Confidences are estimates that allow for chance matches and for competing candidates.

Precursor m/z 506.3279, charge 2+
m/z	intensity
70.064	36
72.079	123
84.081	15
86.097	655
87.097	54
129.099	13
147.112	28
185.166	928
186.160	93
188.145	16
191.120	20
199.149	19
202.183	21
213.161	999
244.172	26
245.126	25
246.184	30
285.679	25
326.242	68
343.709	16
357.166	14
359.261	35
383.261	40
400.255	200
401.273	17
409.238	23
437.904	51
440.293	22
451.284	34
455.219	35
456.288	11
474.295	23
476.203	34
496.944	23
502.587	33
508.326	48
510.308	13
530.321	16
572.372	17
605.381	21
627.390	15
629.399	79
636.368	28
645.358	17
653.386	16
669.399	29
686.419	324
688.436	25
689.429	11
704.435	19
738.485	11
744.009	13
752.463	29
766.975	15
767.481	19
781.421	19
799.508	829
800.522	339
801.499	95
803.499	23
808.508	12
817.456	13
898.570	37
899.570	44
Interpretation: LVIGGVNLVK (confidence 0.99)
Modified residues: none
Molecular formula: C47H86N12O12
Precursor mass error: -7.5 ppm
Intensity explained: 76%
Protein's organism: Pseudomonas putida
Precursor neutral mass: 1010.641 Da
Order not shown by the fragments: V6-N7
Ions assigned: {"b2": 213.161, "a2": 185.166, "y8": 799.508, "L/I immonium": 86.097, "y7": 686.419, "y8++": 400.255, "V immonium": 72.079, "y6": 629.399, "b3": 326.242, "b4": 383.261, "y9": 898.570, "y3": 359.261, "y2": 246.184, "y7-NH3": 669.399, "y1": 147.112, "b7-NH3": 636.368, "b5": 440.293, "y5": 572.372, "y7++": 343.709, "b7": 653.386, "K-NH3 immonium": 84.081, "y4-NH3": 456.288}

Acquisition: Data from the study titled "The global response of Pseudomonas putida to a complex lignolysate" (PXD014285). The specimen is from Pseudomonas putida KT2440. The sample: strain: KT2440; material: cell pellet; time: 10 hours. Digestion protease: trypsin. Instrument = 6550 iFunnel Q-TOF LC/MS.